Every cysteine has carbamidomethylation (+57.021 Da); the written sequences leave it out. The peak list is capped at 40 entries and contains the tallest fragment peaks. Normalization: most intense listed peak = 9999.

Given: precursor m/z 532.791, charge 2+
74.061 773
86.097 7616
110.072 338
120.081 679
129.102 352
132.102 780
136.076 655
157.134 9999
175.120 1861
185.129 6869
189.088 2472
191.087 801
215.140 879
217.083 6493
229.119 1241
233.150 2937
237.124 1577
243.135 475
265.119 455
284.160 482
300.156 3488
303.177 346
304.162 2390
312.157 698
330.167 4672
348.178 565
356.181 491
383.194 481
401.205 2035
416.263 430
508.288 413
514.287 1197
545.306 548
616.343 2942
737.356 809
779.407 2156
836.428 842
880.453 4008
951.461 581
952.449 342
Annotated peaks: 74.061 -> T immonium | 86.097 -> L/I immonium | 136.076 -> Y immonium | 157.134 -> a_2 | 175.120 -> y_1 | 185.129 -> b_2 | 215.140 -> internal-IT | 237.124 -> internal-TY-CO | 243.135 -> internal-EL | 265.119 -> internal-TY | 303.177 -> y_2 | 416.263 -> y_3 | 545.306 -> y_4 | 616.343 -> y_5 | 779.407 -> y_6 | 880.453 -> y_7
Sequences that fit:
* AITYAELQR (99%)
Molecular formula: C47H77N13O15
Calculated mass: 1063.5662 Da
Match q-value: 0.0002
From protein: Acetyl-coenzyme A synthetase (acsA2, A0ABY3Z215)
Protein positions: 125-133
Taxon: Streptomyces rimosus
Order taken from the database: A1-I2

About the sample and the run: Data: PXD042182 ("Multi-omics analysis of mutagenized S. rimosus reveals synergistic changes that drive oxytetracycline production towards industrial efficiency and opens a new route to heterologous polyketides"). Taxon: Streptomyces rimosus subsp. rimosus. Multi-omics comparison of wild-type Streptomyces rimosus with a classical-mutagenesis oxytetracycline hyperproducer, and a derivative in which the oxytetracycline cluster was deleted, grown in mannitol minimal medium. Label-free proteomes were taken during the oxytetracycline production phase (24 h) in biological triplicates. The runs here are MaxQuant peak-list partitions that each contain spectra from all samples. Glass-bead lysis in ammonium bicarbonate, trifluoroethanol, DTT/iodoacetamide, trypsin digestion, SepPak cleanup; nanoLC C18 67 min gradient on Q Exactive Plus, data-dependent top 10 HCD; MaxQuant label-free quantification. The sample: material: cells. The digesting enzyme was trypsin. Fragment m/z values are singly charged equivalents where a charge could be assigned, and as recorded otherwise.